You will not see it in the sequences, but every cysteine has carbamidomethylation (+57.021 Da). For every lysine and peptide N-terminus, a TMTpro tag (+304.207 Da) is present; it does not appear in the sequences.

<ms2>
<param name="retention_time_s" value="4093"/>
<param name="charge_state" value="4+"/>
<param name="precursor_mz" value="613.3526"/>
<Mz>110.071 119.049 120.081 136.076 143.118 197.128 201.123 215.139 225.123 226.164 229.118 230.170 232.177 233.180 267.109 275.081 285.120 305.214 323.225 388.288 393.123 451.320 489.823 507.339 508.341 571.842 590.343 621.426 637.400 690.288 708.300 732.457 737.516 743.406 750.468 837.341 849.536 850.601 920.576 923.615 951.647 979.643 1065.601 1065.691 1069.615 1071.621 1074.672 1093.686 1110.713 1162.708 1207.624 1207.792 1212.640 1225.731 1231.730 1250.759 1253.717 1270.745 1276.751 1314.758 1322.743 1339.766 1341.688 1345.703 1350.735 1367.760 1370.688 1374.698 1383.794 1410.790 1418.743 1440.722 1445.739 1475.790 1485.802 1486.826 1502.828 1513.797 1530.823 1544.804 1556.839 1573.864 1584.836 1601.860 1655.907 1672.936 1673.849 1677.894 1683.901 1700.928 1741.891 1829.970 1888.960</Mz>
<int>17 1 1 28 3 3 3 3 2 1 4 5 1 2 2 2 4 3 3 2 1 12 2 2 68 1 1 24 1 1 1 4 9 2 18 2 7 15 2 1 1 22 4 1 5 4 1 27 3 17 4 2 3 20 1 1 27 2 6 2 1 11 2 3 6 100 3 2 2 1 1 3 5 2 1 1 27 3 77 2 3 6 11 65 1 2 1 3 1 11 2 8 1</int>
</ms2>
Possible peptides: {"KLENCNYAVELGK": "weak, 60%", "KIENCNYAVELGK": "very weak, 35%"}
The sequence fits with Ile and with Leu.
Assigned peaks for the first candidate:
1367.760: b6
1530.823: b7
508.341: y2
1601.860: b8
136.076: imm Y
1093.686: b4
1253.717: b5
1502.828: a7
621.426: y3
979.643: b3
750.468: y4
850.601: b2
451.320: y1
1339.766: a6
1584.836: b8-NH3
1700.928: b9
737.516: b1
1829.970: b10
849.536: y5
1573.864: a8
1350.735: b6-NH3
732.457: y4-H2O
229.118: int(VE)
305.214: whole tag
1513.797: b7-NH3
201.123: int(VE-CO)
275.081: int(NC)
1672.936: a9
920.576: y6
590.343: y8-H2O++
1065.691: a4
226.164: y1++
1683.901: b9-NH3
951.647: a3

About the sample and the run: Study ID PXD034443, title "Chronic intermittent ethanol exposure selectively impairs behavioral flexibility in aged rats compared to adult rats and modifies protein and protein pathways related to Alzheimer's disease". The sample is from Rattus norvegicus. Experimental condition: material: hippocampus; time: young adult (8 weeks old at start); tmt mix: ethanol gavage and water gavage rats; fraction: 9. The digesting enzyme was trypsin. Acquisition instrument: Q Exactive HF.